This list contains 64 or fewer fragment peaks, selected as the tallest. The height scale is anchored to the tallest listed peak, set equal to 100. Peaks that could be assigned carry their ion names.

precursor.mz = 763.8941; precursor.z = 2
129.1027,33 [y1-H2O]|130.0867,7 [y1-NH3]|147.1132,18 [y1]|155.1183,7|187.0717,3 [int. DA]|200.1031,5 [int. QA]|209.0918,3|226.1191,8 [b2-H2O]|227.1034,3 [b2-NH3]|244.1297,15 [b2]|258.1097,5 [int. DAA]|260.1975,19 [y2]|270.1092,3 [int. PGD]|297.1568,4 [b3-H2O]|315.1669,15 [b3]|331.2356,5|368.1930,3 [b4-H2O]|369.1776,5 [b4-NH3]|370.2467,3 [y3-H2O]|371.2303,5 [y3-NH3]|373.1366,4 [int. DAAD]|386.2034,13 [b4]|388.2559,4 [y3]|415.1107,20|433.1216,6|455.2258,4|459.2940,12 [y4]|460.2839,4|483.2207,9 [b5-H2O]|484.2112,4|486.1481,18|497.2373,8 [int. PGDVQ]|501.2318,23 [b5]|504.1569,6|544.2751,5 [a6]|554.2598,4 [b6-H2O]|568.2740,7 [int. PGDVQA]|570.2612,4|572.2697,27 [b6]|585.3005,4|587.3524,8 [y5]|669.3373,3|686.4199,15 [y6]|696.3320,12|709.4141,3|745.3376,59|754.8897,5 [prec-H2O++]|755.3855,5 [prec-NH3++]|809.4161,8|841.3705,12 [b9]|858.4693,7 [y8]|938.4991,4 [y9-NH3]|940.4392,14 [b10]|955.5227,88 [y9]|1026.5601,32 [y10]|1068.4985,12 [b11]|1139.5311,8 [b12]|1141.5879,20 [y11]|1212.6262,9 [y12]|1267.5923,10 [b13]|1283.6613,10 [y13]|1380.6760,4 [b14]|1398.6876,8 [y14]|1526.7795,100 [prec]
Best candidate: KDAADAPGDVQAQIK
Posterior probability: 0.99
Alternatives: none in contention
PTMs: none
Chemical formula: C64H107N19O24
Mass error: +0.0 ppm
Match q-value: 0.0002
Protein's organism: Streptomyces rimosus
Observed mass: 1525.774 Da
Residues whose order the peaks leave open: G8-D9

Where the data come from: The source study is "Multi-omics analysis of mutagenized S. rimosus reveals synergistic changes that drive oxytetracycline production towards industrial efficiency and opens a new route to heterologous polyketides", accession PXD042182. This one is from Streptomyces rimosus subsp. rimosus. Conditions of this sample: material: cells. The sample was digested using trypsin. Instrument used: Q Exactive HF. Fragment m/z values are singly charged equivalents where a charge could be assigned, and as recorded otherwise.